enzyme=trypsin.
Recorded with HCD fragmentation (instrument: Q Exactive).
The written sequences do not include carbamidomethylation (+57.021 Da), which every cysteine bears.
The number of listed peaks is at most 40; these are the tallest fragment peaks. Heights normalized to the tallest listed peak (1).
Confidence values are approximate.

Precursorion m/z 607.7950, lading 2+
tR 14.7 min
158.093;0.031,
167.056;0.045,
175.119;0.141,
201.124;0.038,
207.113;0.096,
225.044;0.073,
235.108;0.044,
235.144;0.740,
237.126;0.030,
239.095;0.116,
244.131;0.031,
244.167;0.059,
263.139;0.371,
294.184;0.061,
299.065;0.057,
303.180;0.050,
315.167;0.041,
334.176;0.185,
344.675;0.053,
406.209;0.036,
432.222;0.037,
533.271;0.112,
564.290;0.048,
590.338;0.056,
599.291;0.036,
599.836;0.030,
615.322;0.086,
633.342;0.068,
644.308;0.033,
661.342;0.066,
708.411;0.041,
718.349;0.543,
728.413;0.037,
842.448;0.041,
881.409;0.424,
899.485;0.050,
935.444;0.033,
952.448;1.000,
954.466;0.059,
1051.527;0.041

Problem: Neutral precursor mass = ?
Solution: A neutral mass of 1213.575 Da follows from (m/z − 1.00728) × 2.

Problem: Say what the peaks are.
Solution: {"175.119": "y1", "303.180": "y3", "432.222": "y4", "533.271": "y5", "718.349": "y7", "881.409": "y8", "952.448": "y9", "1051.527": "y10", "263.139": "b2", "334.176": "b3", "158.093": "y1-NH3", "644.308": "y6-NH3", "235.144": "a2", "207.113": "internal-AY-CO", "235.108": "internal-AY"}

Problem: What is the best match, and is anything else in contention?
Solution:
  YVAYGQTEAGR, confident, 99%

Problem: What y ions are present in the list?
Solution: y1, y3, y4, y5, y7, y8, y9 and y10.

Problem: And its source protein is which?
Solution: 12-oxophytodienoate reductase (LOC104221778, A0A1U7VXV1, Nicotiana sylvestris), residues 283 to 293; the same sequence is also encoded elsewhere (other genes: 2).

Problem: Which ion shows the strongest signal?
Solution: m/z 952.448 corresponds to y9, i.e. the last 9 residues (AYGQTEAGR), charge 1+.